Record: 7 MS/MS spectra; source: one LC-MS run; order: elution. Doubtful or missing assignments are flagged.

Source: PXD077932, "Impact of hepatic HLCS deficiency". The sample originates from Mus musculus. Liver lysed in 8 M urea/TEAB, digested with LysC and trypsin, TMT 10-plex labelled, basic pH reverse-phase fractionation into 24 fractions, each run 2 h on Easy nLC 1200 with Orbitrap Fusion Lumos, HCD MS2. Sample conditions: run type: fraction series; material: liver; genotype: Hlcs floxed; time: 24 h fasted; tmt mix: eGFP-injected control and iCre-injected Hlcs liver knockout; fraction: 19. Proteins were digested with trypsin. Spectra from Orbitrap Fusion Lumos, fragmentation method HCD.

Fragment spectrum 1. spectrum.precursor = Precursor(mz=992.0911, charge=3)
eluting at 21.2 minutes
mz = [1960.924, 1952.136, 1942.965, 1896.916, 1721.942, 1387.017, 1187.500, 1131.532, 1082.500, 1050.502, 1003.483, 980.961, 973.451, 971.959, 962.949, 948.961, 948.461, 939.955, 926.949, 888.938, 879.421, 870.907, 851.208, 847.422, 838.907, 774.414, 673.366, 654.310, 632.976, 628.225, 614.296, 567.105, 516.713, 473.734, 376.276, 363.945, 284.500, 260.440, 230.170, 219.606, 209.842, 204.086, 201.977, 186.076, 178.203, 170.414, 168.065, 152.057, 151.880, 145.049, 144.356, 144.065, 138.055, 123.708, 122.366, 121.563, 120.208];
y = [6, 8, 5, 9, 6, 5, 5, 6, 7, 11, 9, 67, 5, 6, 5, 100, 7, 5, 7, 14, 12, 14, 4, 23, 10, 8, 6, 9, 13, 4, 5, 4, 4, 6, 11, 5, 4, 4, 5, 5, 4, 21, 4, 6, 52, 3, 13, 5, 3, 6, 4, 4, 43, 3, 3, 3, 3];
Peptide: (tmt)-M(ox)N(HexNAc2Hex5)YTGGDTC(cam)HK(tmt)
Chance of being right: 90%
Bond coverage: 6 of 10
Labelled peaks:
ion	m/z
y1	376.276
y3	673.366
y4	774.414
y6++	473.734
y7	1003.483
b3	654.310
HexNAc fragment oxonium	138.055
HexNAc fragment oxonium	144.065
HexNAc-2H2O oxonium	168.065
HexNAc-H2O oxonium	186.076
HexNAc oxonium	204.086
Y0++	879.421
Y1++	980.961
Y2++	1082.500
Y1	1960.924
whole tag	230.170

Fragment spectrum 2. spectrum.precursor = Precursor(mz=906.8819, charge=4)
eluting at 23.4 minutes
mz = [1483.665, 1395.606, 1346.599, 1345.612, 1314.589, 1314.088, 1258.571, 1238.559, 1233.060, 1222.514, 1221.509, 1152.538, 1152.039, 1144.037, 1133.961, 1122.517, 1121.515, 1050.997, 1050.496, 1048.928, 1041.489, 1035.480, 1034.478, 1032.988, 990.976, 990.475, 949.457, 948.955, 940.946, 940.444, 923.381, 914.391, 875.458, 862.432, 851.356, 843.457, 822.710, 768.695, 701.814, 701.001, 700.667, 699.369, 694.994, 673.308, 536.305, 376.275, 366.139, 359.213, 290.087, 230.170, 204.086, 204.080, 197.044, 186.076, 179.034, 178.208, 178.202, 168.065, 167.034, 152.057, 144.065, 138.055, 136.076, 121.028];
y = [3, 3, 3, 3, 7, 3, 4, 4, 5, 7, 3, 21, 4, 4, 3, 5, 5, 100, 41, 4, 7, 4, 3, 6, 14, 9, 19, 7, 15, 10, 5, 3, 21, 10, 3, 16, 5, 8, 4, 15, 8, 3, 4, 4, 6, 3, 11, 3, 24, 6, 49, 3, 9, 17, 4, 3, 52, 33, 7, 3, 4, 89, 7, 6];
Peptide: (tmt)-AN(HexNAc3Hex5NeuGc1)HSHSGDYYC(cam)K(tmt) at M+1
Chance of being right: 90%
Bond coverage: 8 of 11
Labelled peaks:
ion	m/z
y1	376.275
y2	536.305
y3	699.369
y4	862.432
y6	1034.478
y7	1121.515
y8	1258.571
y9	1345.612
y9++	673.308
b8	1035.480
HexNAc fragment oxonium	138.055
HexNAc fragment oxonium	144.065
HexNAc-2H2O oxonium	168.065
HexNAc-H2O oxonium	186.076
HexNAc oxonium	204.086
NeuGc-H2O oxonium	290.087
HexHexNAc oxonium	366.139
Y1+++	700.667
Y0++	948.955
Y1++	1050.496
Y2++	1152.039
Y3++	1233.060
Y4++	1314.088
imm Y	136.076
whole tag	230.170
Y1+++ isotope	701.001
Y0++ isotope	949.457
Y1++ isotope	1050.997
y7 isotope	1122.517
Y2++ isotope	1152.538
Y4++ isotope	1314.589

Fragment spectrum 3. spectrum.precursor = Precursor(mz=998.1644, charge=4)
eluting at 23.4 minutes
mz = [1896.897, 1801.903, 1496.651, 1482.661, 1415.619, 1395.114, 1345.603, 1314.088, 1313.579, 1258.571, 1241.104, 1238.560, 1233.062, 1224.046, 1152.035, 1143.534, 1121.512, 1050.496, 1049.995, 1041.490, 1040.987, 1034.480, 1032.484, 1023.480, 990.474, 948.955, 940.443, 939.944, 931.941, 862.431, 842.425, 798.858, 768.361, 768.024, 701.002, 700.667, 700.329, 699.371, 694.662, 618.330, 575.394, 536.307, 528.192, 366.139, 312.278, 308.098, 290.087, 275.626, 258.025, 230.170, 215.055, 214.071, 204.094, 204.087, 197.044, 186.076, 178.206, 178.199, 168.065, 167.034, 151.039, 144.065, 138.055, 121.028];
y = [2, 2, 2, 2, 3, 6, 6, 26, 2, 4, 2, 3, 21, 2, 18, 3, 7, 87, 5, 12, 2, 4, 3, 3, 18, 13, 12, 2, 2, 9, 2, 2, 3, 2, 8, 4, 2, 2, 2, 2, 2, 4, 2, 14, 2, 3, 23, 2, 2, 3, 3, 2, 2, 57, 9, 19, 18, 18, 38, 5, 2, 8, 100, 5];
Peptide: (tmt)-AN(HexNAc4Hex6NeuGc1)HSHSGDYYC(cam)K(tmt) at M+1
Chance of being right: 90%
Bond coverage: 9 of 11
Labelled peaks:
ion	m/z
y2	536.307
y3	699.371
y4	862.431
y6	1034.480
y7	1121.512
y8	1258.571
y9	1345.603
y10	1482.661
y11++	798.858
HexNAc fragment oxonium	138.055
HexNAc fragment oxonium	144.065
HexNAc-2H2O oxonium	168.065
HexNAc-H2O oxonium	186.076
HexNAc oxonium	204.087
NeuGc-H2O oxonium	290.087
NeuGc oxonium	308.098
HexHexNAc oxonium	366.139
Hex2HexNAc oxonium	528.192
Y1+++	700.667
Y2+++	768.361
Y0++	948.955
Y1++	1050.496
Y2++	1152.035
Y3++	1233.062
Y4++	1314.088
Y5++	1395.114
Y0	1896.897
whole tag	230.170
Y1+++ isotope	701.002

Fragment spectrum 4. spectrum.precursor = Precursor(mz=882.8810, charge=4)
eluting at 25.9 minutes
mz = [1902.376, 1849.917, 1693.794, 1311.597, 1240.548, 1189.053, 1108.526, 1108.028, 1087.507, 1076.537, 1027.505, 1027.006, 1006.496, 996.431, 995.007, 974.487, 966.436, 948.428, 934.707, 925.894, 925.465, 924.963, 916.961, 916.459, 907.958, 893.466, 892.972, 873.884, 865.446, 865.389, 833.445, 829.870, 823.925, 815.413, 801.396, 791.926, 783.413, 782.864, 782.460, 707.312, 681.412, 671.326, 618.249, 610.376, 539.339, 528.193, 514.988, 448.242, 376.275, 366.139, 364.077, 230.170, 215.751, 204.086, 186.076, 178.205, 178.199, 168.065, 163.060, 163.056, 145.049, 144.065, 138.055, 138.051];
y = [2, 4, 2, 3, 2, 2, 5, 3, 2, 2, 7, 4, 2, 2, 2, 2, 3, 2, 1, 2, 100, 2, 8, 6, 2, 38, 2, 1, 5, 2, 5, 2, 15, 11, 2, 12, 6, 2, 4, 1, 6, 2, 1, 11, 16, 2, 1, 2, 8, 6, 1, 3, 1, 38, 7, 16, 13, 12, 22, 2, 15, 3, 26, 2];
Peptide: (tmt)-AM(ox)SSNETAAYK(tmt) plus an N-glycan near 1882 Da; its composition is open
Chance of being right: 90%
Labelled peaks:
ion	m/z
y1	376.275
y2	539.339
y3	610.376
y4	681.412
y5	782.460
b2	448.242
b6	865.389
b7	966.436
b6-CH4SO	801.396
b7-H2O	948.428
HexNAc fragment oxonium	138.055
HexNAc fragment oxonium	144.065
HexNAc-2H2O oxonium	168.065
HexNAc-H2O oxonium	186.076
HexNAc oxonium	204.086
HexHexNAc oxonium	366.139
Hex2HexNAc oxonium	528.193
Y0++	823.925
Y1++	925.465
Y2++	1027.006
Y3++	1108.028
Y4++	1189.053
Y1	1849.917
whole tag	230.170
Y2++ isotope	1027.505
Y3++ isotope	1108.526

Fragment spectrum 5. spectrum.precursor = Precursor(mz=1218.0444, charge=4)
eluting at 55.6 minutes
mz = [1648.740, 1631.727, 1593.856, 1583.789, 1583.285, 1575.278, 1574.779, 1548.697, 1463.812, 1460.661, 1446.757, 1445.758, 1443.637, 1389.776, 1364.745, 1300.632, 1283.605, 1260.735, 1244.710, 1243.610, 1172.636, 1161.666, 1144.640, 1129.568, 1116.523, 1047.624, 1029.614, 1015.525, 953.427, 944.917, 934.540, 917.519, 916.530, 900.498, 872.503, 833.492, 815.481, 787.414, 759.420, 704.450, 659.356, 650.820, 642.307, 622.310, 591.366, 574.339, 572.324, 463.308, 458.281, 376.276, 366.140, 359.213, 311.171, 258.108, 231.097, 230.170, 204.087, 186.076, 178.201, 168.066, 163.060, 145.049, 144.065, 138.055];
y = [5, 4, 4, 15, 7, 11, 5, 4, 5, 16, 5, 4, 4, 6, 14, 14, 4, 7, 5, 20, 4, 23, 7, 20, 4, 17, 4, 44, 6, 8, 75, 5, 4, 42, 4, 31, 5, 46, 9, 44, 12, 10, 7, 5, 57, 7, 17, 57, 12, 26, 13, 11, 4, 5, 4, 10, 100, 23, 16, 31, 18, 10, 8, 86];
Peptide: not identified

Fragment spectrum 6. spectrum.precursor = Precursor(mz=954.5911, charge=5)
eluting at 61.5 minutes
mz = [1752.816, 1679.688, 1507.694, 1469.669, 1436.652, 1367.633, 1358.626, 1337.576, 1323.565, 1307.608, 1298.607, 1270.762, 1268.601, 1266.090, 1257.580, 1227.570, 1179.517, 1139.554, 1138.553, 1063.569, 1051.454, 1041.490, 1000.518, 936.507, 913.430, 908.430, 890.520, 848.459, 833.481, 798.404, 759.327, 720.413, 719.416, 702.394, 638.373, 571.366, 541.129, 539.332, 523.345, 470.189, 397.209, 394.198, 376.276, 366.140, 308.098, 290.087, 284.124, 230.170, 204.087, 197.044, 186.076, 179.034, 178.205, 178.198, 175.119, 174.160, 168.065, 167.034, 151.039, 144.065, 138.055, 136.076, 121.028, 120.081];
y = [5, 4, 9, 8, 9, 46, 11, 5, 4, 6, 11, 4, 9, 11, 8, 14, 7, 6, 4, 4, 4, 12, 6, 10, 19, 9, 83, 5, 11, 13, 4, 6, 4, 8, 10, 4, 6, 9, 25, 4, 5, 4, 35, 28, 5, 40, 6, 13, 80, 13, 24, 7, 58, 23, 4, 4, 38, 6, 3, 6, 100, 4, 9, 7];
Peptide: (tmt)-EGN(HexNAc4Hex5NeuGc2)C(cam)SAQSGLAWQDC(cam)DFK(tmt) at M+1
Chance of being right: 90%
Bond coverage: 8 of 17
Labelled peaks:
ion	m/z
y1	376.276
y2	523.345
y3	638.373
y4	798.404
y5	913.430
y6	1041.490
y7	1227.570
y8	1298.607
b5-H2O	759.327
HexNAc fragment oxonium	138.055
HexNAc fragment oxonium	144.065
HexNAc-2H2O oxonium	168.065
HexNAc-H2O oxonium	186.076
HexNAc oxonium	204.087
NeuGc-H2O oxonium	290.087
NeuGc oxonium	308.098
HexHexNAc oxonium	366.140
Y0++	1266.090
Y1++	1367.633
imm F	120.081
whole tag	230.170

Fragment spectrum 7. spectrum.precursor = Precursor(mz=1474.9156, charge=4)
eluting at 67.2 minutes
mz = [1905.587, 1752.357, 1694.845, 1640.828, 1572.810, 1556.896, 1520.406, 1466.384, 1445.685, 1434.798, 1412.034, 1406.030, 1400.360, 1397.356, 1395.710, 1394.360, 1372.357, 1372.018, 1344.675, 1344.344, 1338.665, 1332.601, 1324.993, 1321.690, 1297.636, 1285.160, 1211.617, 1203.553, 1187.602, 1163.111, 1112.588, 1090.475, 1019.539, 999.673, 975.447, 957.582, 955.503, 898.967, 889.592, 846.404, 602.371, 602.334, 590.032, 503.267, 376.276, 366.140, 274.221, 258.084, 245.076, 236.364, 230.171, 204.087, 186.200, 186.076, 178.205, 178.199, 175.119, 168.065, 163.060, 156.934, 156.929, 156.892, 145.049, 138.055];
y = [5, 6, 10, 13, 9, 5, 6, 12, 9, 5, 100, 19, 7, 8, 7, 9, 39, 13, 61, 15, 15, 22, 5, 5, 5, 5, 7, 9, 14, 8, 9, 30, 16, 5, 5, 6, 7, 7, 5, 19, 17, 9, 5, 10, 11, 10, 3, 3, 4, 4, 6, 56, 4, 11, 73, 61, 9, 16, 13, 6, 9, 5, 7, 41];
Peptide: (tmt)-GSEVEDEDLELFN(HexNAc2Hex9)TSVQLRPPSTAPGPETAAFIER at M+1
Chance of being right: 90%
Bond coverage: 16 of 34
Labelled peaks:
ion	m/z
y1	175.119
y11	1187.602
y16	1640.828
y17++	898.967
y18++	955.503
y19++	1019.539
y21++	1112.588
y22++	1163.111
b3	503.267
b4	602.334
b6	846.404
b7	975.447
b8	1090.475
b9	1203.553
b10	1332.601
b11	1445.685
y23-NH3++	1211.617
y24-NH3++	1285.160
HexNAc fragment oxonium	138.055
HexNAc-2H2O oxonium	168.065
HexNAc-H2O oxonium	186.076
HexNAc oxonium	204.087
HexHexNAc oxonium	366.140
Y0+++	1344.344
Y1+++	1412.034
int ED	245.076
whole tag	230.171
Y0+++ isotope	1344.675